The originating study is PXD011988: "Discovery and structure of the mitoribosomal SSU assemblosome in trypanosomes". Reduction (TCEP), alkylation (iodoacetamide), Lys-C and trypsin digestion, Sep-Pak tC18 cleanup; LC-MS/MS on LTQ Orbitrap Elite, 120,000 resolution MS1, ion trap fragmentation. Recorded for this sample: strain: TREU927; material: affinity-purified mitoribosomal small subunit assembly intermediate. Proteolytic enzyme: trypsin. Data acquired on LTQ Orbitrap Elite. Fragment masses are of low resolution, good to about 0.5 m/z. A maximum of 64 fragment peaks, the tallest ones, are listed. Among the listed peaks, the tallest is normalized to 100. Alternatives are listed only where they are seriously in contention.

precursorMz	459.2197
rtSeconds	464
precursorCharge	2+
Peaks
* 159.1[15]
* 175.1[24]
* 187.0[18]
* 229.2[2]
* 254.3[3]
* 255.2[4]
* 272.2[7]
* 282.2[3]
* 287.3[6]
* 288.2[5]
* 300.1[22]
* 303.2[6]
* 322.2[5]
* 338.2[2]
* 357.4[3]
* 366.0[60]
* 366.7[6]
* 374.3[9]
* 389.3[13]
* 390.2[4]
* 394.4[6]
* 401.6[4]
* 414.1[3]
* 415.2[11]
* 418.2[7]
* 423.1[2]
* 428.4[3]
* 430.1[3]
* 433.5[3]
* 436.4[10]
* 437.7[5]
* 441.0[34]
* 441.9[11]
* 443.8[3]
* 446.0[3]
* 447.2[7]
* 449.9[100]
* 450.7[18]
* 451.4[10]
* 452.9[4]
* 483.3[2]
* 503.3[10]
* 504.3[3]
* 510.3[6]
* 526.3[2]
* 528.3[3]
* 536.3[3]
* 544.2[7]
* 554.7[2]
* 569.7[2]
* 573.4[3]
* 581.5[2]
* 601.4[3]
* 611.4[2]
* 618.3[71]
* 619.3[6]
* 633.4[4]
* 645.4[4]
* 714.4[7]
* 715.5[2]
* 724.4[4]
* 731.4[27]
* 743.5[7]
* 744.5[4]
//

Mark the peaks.
m/z 175.1: y1
m/z 303.2: y2
m/z 374.3: y3
m/z 503.3: y4
m/z 618.3: y5
m/z 731.4: y6
m/z 366.0: y6++
m/z 187.0: b2
m/z 300.1: b3
m/z 415.2: b4
m/z 544.2: b5
m/z 743.5: b7
m/z 282.2: b3-H2O
m/z 526.3: b5-H2O
m/z 159.1: a2
m/z 272.2: a3
m/z 449.9: parent-H2O++
m/z 504.3: y4 iso1
m/z 619.3: y5 iso1
m/z 744.5: b7 iso1

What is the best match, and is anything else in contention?
DALDEAQR
Confidence in the match: very high, 99%
Close rivals: none in contention

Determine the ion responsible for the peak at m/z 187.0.
m/z 187.0 = b2; the first 2 residues (DA), charge 1+.